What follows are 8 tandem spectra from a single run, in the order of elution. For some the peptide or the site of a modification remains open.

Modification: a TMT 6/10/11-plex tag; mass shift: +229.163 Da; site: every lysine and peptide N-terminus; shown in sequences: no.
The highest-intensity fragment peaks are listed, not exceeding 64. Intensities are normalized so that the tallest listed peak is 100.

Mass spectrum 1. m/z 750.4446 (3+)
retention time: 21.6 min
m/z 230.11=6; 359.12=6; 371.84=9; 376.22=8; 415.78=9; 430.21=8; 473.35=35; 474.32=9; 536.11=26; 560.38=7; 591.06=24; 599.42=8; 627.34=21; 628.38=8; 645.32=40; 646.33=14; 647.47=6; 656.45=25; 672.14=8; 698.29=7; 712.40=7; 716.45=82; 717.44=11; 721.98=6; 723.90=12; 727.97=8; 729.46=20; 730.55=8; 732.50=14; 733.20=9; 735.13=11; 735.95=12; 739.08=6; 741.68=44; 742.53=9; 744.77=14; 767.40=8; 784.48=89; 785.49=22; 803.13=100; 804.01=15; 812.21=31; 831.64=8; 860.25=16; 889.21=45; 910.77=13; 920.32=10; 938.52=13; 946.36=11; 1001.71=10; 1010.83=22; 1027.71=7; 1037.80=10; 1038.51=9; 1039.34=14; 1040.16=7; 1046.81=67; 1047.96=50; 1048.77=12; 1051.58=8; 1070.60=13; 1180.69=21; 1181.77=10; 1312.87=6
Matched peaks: y1 = 376.22, y2 = 473.35, y3²⁺ = 415.78, y5 = 1070.60, y7²⁺ = 656.45, y10²⁺ = 803.13, y11²⁺ = 860.25, y12²⁺ = 910.77, y13²⁺ = 946.36, b1 = 359.12, b2 = 430.21, b4 = 645.32, b7 = 938.52, b8 = 1051.58, b12²⁺ = 889.21, y6-H2O = 1180.69, b4-H2O = 627.34, y5²⁺ or y10³⁺ = 536.11, precursor-H2O³⁺ = 744.77, y2 M+1 = 474.32, b4 M+1 = 646.33, y6-H2O M+1 = 1181.77
Peptide matches:
1. EATNPPVIQE(-18.01)EKPK [0.50]
2. EATNPPVIQEE(-18.01)KPK [0.40]
These differ only in where the modification sits.
Neutral mass: 2248.312 Da

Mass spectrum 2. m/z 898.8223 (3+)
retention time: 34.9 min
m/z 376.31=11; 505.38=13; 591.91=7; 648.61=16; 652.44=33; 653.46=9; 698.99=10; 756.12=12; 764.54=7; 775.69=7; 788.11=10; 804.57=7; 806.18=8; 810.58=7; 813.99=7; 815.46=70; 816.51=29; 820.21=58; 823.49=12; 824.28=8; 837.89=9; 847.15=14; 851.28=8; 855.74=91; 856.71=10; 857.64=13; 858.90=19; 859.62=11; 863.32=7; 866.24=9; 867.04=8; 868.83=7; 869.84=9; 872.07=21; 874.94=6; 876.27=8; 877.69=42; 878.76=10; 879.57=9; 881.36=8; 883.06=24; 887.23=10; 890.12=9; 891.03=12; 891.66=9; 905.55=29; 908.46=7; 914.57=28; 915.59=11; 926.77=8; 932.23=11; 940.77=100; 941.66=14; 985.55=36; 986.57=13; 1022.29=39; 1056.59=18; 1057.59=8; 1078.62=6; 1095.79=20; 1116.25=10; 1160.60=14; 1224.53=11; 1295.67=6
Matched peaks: y13²⁺ = 756.12, y14²⁺ = 820.21, b6 = 926.77, b6-H2O = 908.46, b12-H2O²⁺ = 775.69, b14-H2O²⁺ = 874.94
Peptide matches:
1. QLVAREQEITAVQARM(+15.99)QASYR via the M+1 peak [0.45]
2. something unlisted [0.55]
Neutral mass: 2693.445 Da (M+1 peak)

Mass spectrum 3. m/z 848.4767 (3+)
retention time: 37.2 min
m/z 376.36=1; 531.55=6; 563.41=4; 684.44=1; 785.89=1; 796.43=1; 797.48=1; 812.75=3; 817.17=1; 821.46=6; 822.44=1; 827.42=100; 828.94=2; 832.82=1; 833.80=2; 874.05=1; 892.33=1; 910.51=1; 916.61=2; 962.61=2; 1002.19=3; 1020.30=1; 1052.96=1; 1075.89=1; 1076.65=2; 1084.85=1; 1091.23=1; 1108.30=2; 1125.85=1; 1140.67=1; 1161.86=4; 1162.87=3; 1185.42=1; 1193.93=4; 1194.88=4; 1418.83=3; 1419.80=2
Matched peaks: y6²⁺ = 563.41, y15²⁺ = 1108.30, b10 = 1418.83, b10 M+1 = 1419.80
Peptide matches:
1. VINQILTEM(+31.99)DGM(+15.99)STKK [0.40]
2. something unlisted [0.60]
Neutral mass: 2542.408 Da

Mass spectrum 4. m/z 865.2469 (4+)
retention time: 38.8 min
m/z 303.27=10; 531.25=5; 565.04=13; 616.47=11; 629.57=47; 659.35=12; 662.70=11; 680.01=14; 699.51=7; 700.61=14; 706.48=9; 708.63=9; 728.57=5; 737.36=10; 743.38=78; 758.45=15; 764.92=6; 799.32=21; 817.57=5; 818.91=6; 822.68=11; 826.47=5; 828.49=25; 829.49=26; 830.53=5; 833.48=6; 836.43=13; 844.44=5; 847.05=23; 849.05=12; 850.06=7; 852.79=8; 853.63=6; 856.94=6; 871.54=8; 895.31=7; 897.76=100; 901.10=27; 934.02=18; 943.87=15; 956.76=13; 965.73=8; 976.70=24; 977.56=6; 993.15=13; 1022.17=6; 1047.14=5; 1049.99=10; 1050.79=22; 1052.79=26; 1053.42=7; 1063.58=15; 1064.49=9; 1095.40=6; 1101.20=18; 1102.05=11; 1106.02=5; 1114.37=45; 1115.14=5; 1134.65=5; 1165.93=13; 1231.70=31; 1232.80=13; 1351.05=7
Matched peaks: y3 = 303.27, y5 = 531.25, y6 = 659.35, y7 = 758.45, y8 = 829.49, y10 = 1063.58, y11 = 1134.65, y12 = 1231.70, y12²⁺ = 616.47, y14²⁺ = 737.36, y16²⁺ = 965.73, y17²⁺ = 1022.17, y18²⁺ = 1050.79, y19²⁺ = 1101.20, y20²⁺ = 1165.93, b4 = 699.51, b8²⁺ = 565.04, b9²⁺ = 629.57, b10²⁺ = 680.01, b11²⁺ = 708.63, b12²⁺ = 764.92, b13²⁺ = 943.87, b14²⁺ = 993.15, b14³⁺ = 662.70, b16²⁺ = 1114.37, b16³⁺ = 743.38, b18³⁺ = 799.32, b19³⁺ = 828.49, b21²⁺ = 1351.05, b21³⁺ = 901.10, b22³⁺ = 934.02, b25³⁺ = 1052.79, y16-H2O²⁺ = 956.76, y9 or b23³⁺ = 976.70, y8 M+1 = 830.53, y10 M+1 = 1064.49, y12 M+1 = 1232.80
Peptide matches:
1. RLTVTSLQETGLKVNQPASFAVQLN(+0.98)GAR [0.95]
Neutral mass: 3456.958 Da; Residues whose order the peaks leave open: R1-V4, T5-Q8, N15-Q16, L24-N25, G26-R28

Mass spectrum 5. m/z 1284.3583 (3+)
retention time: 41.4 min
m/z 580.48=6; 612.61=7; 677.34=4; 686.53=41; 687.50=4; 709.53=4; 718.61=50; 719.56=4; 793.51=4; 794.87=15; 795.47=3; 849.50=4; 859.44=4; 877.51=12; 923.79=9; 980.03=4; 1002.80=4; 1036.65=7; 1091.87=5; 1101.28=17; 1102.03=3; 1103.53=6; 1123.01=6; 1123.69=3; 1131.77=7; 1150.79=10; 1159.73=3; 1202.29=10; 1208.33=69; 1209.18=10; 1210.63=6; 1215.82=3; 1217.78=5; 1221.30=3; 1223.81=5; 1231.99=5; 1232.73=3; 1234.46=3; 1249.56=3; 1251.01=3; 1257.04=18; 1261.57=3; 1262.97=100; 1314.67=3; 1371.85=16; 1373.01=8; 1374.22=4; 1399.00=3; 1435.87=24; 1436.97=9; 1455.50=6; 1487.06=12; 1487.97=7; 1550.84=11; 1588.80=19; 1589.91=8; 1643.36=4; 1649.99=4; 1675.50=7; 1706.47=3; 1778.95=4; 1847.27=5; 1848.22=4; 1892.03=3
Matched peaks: y6 = 1223.81, y8 = 1435.87, y8²⁺ = 718.61, y9 = 1550.84, y10 = 1649.99, y11 = 1778.95, y12 = 1892.03, y15²⁺ = 1131.77, y22²⁺ = 1487.06, y25²⁺ = 1675.50, b5 = 877.51, b7 = 1103.53, b12 = 1588.80, b12²⁺ = 794.87, b14²⁺ = 923.79, b15²⁺ = 980.03, b16²⁺ = 1036.65, b17²⁺ = 1101.28, b18²⁺ = 1150.79, b19²⁺ = 1208.33, b20²⁺ = 1257.04, a5 = 849.50, y8 M+1 = 1436.97, b12 M+1 = 1589.91
Peptide matches:
1. RDNYVPEVSALDQEIIEVDPDTKEM(+15.99)LK via the M+1 peak [0.99]
Neutral mass: 3850.053 Da (M+1 peak); Residues whose order the peaks leave open: R1-D2, N3-V5, P6-E7, V8-D12, Q13-E14, T22-K27

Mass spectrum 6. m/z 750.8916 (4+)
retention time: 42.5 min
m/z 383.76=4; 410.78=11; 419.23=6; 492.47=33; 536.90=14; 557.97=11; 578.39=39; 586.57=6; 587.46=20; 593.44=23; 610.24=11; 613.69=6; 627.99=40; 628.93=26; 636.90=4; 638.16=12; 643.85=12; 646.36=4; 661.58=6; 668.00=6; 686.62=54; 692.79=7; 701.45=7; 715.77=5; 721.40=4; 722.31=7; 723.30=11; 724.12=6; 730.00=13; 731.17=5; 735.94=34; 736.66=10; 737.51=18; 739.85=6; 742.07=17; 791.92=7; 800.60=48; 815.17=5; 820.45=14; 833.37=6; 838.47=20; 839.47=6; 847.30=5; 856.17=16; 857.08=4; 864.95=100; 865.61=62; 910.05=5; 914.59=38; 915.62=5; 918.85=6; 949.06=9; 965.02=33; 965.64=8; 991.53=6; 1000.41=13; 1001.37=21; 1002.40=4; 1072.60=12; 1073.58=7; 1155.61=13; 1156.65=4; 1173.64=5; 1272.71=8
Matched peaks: y4²⁺ = 383.76, y5²⁺ = 419.23, y7²⁺ = 557.97, y10²⁺ = 686.62, y11²⁺ = 735.94, y12²⁺ = 800.60, y13²⁺ = 864.95, y14²⁺ = 914.59, y15²⁺ = 965.02, y15³⁺ = 643.85, y16²⁺ = 1000.41, b5 = 737.51, b6 = 838.47, b7 = 1001.37, b8 = 1072.60, b8²⁺ = 536.90, b9 = 1173.64, b9²⁺ = 587.46, b10 = 1272.71, b11²⁺ = 701.45, y13-H2O²⁺ = 856.17, b9-H2O = 1155.61, y8²⁺ or y3-NH3 = 593.44, y3 or y14³⁺ = 610.24, b6-H2O or y5-NH3 = 820.45, b6 M+1 = 839.47, b7 M+1 = 1002.40, b8 M+1 = 1073.58, b9-H2O M+1 = 1156.65
Peptide matches:
1. GFGFVTYATVEEVDAAM(+31.99)NARPHK [0.80]
2. something unlisted [0.20]
Neutral mass: 2999.537 Da

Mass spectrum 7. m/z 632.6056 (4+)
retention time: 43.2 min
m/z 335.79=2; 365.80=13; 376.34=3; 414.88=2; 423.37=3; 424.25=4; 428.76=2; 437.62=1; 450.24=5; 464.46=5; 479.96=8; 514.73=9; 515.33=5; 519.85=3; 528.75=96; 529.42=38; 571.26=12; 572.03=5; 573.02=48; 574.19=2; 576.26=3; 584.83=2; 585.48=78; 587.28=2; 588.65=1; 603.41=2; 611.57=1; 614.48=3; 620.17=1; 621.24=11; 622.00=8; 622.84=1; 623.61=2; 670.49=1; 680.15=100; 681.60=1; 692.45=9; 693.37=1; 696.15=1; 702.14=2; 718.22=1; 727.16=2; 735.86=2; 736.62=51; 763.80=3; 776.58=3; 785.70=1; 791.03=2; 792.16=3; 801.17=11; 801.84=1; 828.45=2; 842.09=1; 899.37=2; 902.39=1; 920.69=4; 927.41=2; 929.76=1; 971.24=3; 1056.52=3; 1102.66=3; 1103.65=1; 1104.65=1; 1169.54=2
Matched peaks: none
Peptide matches: unknown
Neutral mass: 2526.393 Da

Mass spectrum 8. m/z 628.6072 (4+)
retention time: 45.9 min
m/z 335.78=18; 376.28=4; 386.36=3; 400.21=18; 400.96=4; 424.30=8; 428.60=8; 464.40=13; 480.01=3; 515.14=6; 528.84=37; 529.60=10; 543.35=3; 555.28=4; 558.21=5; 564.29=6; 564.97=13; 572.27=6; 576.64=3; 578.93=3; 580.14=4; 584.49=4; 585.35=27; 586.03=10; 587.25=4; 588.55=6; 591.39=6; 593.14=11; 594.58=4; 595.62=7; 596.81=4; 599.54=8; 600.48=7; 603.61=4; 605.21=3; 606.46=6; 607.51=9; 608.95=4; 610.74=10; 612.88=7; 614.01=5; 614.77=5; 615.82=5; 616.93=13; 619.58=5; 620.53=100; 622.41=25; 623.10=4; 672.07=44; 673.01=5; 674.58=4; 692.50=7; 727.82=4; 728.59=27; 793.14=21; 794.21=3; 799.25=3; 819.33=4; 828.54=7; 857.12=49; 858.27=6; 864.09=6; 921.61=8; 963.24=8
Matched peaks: y1 = 376.28, y8²⁺ = 564.97, y9²⁺ = 622.41, y10²⁺ = 672.07, y11²⁺ = 728.59, y12²⁺ = 793.14, y14²⁺ = 857.12, y15²⁺ = 921.61, y16²⁺ = 963.24, b2 = 424.30, b4²⁺ = 335.78, b5 = 799.25, b5²⁺ = 400.21, b7²⁺ = 464.40, b8²⁺ = 528.84, b9²⁺ = 585.35
Peptide matches:
1. GHYT(-18.01)EGAELVDAVLDVVRK [0.80]
2. GHYTE(-18.01)GAELVDAVLDVVRK [0.05]
These differ only in where the modification sits.
Neutral mass: 2510.400 Da

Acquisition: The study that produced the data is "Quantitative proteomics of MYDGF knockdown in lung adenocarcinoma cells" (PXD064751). The sample was sourced from Homo sapiens. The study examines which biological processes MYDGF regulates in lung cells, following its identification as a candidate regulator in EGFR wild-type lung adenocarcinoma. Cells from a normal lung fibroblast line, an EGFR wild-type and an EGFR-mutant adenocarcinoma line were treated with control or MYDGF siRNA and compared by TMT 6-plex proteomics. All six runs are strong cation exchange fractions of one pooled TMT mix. The peptides result from digestion with trypsin. The spectra come from Orbitrap Fusion Lumos, and fragmentation was by CID. Fragment m/z values are accurate only to about 0.5.